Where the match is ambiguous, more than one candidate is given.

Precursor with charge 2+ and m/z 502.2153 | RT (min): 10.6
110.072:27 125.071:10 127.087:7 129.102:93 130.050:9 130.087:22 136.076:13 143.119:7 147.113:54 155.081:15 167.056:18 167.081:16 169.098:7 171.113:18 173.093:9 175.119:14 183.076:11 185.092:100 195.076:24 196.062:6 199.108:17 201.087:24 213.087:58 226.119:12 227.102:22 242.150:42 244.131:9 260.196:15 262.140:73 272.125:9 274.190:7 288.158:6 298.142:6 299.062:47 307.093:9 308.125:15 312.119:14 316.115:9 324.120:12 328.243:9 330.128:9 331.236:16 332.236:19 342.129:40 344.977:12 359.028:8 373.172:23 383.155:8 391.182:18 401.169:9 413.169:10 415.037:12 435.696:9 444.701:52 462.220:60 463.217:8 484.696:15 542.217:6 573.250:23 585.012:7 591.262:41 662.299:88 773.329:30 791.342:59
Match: DPEAEAEDK
Confidence: high
Alternatives: none close
Modifications: none | Theoretical neutral mass: 1002.4142 Da | Precursor mass error: +1.9 ppm | Intensity explained: 70% | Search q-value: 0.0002 | Residues the ladder does not order: none
Assignments: 129.102 -> y_1-18 | 130.087 -> y_1-17 | 147.113 -> y_1 | 173.093 -> internal EA-28 | 183.076 -> internal EA-18 | 185.092 -> a_2 | 195.076 -> b_2-18 | 199.108 -> internal PE-28 | 201.087 -> internal EA | 213.087 -> b_2 | 227.102 -> internal PE | 244.131 -> y_2-18 | 262.140 -> y_2 | 272.125 -> internal AEA | 298.142 -> internal PEA | 312.119 -> internal EAE-18 | 316.115 -> internal AED | 324.120 -> b_3-18 | 330.128 -> internal EAE | 342.129 -> b_3 | 373.172 -> y_3-18 | 391.182 -> y_3 | 401.169 -> internal EAEA | 413.169 -> b_4 | 435.696 -> y_8-18^2 | 444.701 -> y_8^2 | 462.220 -> y_4 | 573.250 -> y_5-18 | 591.262 -> y_5 | 662.299 -> y_6 | 773.329 -> y_7-18 | 791.342 -> y_7

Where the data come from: Digestion of the proteins employed trypsin. Spectra from Q Exactive, fragmentation method HCD.